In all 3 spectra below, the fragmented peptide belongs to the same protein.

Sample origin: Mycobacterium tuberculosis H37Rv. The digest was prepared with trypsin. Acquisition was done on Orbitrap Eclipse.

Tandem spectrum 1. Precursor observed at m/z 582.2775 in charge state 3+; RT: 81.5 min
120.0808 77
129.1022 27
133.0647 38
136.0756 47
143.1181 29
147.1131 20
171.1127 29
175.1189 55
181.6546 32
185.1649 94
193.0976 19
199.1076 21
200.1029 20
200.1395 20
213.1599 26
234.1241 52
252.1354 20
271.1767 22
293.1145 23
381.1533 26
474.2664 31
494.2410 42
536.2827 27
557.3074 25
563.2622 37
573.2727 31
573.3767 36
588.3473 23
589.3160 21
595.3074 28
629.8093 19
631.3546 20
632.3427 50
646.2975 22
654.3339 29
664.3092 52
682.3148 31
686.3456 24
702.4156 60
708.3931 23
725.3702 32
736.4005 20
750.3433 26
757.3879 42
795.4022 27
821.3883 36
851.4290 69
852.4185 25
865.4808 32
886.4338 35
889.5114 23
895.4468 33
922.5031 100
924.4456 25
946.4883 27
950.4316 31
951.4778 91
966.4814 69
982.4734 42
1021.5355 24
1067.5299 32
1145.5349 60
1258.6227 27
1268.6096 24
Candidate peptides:
* HNELSTLEAEM[Oxidation]AVER | 99%
Labelled peaks:
| m/z | ion |
|---|---|
| 175.12 | y1 |
| 381.15 | b3 |
| 474.27 | y4 |
| 494.24 | b4 |
| 557.31 | y5-CH4SO |
| 563.26 | b5-H2O |
| 664.31 | b6-H2O |
| 682.31 | b6 |
| 686.35 | y6-CH4SO |
| 750.34 | y6 |
| 757.39 | y7-CH4SO |
| 795.40 | b7 |
| 821.39 | y7 |
| 886.43 | y8-CH4SO |
| 924.45 | b8 |
| 950.43 | y8 |
Another precursor seems to contribute: NFQVIYEQANAHGQK, charge 3, m/z 582.96; its peaks: y1 147.11, y6 654.33, y7 725.37, y9 982.47, y10 1145.53, y11 1258.62

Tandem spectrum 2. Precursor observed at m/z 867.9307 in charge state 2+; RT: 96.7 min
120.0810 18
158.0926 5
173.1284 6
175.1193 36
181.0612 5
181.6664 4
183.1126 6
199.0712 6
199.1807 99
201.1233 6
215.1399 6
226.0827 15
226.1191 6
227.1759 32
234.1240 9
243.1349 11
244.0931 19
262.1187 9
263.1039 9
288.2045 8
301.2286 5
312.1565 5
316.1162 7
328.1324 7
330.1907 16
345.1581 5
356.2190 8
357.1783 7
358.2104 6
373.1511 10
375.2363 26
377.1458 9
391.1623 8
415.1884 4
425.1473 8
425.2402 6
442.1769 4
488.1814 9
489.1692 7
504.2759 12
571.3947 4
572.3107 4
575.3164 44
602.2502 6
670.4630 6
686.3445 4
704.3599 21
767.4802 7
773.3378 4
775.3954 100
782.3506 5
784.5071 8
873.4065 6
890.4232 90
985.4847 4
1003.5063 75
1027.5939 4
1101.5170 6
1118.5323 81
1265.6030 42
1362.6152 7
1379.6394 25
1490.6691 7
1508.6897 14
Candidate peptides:
* LIENFDIDAEAESLR | 99%
Labelled peaks:
| m/z | ion |
|---|---|
| 120.08 | Imm-F |
| 158.09 | y1-NH3 |
| 173.13 | internal-SL-CO |
| 175.12 | y1 |
| 183.11 | internal-SL-H2O |
| 199.18 | a2 |
| 201.12 | internal-SL |
| 215.14 | internal-IE-CO |
| 226.08 | internal-EN-H2O |
| 227.18 | b2 |
| 234.12 | internal-NF-CO |
| 243.13 | internal-IE |
| 244.09 | internal-EN |
| 262.12 | internal-NF |
| 263.10 | internal-FD |
| 288.20 | y2 |
| 316.12 | internal-DAE |
| 356.22 | b3 |
| 357.18 | internal-IEN |
| 358.21 | y3-NH3 |
| 373.15 | internal-ENF-H2O |
| 375.24 | y3 |
| 377.15 | internal-NFD |
| 391.16 | internal-ENF |
| 504.28 | y4 |
| 575.32 | y5 |
| 686.34 | y6-H2O |
| 704.36 | y6 |
| 775.40 | y7 |
| 890.42 | y8 |
| 1003.51 | y9 |
| 1101.52 | y10-NH3 |
| 1118.53 | y10 |
| 1265.60 | y11 |
| 1362.62 | y12-NH3 |
| 1379.64 | y12 |
| 1490.67 | y13-H2O |
| 1508.69 | y13 |

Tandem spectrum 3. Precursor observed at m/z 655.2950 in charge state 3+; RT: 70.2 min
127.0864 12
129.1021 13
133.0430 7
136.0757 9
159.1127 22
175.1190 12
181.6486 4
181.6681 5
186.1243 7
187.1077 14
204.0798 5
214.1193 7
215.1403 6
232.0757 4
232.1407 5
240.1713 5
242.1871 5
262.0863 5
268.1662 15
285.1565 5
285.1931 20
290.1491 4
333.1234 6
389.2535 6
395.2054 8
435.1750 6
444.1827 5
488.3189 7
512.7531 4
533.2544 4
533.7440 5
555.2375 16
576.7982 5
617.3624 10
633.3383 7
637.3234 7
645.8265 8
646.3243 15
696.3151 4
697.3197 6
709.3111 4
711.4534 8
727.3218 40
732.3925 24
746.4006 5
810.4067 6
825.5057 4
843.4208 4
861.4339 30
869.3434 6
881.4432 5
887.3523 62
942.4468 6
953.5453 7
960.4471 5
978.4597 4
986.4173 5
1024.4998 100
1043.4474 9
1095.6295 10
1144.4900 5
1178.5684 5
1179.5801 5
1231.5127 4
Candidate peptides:
* SVLTC[Carbamidomethyl]ATSTGVC[Carbamidomethyl]ATC[Carbamidomethyl]YGR | 99%
Labelled peaks:
| m/z | ion |
|---|---|
| 133.04 | Imm-C(cam) |
| 136.08 | Imm-Y |
| 159.11 | a2 |
| 175.12 | y1 |
| 187.11 | b2 |
| 232.14 | y2 |
| 333.12 | internal-TC[Carbamidomethyl]A |
| 395.21 | y3 |
| 435.18 | y7-H2O++ |
| 444.18 | y7++ |
| 555.24 | y4 |
| 709.31 | y6-H2O |
| 727.32 | y6 |
| 869.34 | y7-H2O |
| 887.35 | y7 |
| 960.45 | b10-H2O |
| 978.46 | b10 |
| 986.42 | y8 |
| 1043.45 | y9 |
| 1144.49 | y10 |
| 1231.51 | y11 |

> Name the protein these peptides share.
DNA-directed RNA polymerase subunit beta' (rpoC, P9WGY7).

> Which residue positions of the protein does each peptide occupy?
HNELSTLEAEMAVER (145-159), LIENFDIDAEAESLR (264-278), SVLTCATSTGVCATCYGR (964-981).

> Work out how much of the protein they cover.
Sequence coverage is 4% (48 of 1316 residues).